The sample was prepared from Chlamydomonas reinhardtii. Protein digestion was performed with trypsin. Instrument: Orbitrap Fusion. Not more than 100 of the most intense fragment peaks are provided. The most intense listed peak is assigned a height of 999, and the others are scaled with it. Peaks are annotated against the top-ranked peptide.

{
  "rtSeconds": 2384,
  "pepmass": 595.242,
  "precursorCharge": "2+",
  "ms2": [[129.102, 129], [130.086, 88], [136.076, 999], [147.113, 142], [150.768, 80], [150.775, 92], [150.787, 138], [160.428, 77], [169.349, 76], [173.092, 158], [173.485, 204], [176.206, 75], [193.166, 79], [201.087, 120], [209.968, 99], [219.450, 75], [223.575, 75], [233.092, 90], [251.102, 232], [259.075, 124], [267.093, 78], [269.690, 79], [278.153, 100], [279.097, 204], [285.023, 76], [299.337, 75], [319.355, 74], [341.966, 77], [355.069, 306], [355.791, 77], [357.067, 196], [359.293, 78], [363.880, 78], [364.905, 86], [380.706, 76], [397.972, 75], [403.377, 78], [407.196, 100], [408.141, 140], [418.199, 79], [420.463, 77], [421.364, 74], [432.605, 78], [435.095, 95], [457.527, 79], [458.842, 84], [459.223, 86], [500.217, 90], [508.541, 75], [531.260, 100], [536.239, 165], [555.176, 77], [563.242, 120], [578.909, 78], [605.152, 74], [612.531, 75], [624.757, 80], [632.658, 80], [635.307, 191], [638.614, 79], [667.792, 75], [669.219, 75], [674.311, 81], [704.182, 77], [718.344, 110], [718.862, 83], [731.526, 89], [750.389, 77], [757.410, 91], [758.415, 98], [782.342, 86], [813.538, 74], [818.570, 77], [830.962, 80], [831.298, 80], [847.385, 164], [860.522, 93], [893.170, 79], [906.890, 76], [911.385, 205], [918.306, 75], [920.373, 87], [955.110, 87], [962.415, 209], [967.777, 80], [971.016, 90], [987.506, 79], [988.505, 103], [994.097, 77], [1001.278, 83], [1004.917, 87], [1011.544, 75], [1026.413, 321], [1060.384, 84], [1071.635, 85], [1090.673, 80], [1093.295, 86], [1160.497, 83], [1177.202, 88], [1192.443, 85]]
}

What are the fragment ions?
y1-H2O (129.10); y1-NH3 (130.09); immonium Y (136.08); y1 (147.11); a2 (251.10); y2 (278.15); b2 (279.10); y3 (407.20); b3 (408.14); y4 (536.24); b4 (555.18); precursor-CH4SO(2+) (563.24); y5 (635.31); y6-CH4SO (718.34); y6 (782.34); y7-CH4SO (847.39); y7 (911.39); y8-CH4SO (962.42); y8 (1026.41)

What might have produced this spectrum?
1. YDEM(ox)VEEMK, probability 99%

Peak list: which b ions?
b2, b3 and b4.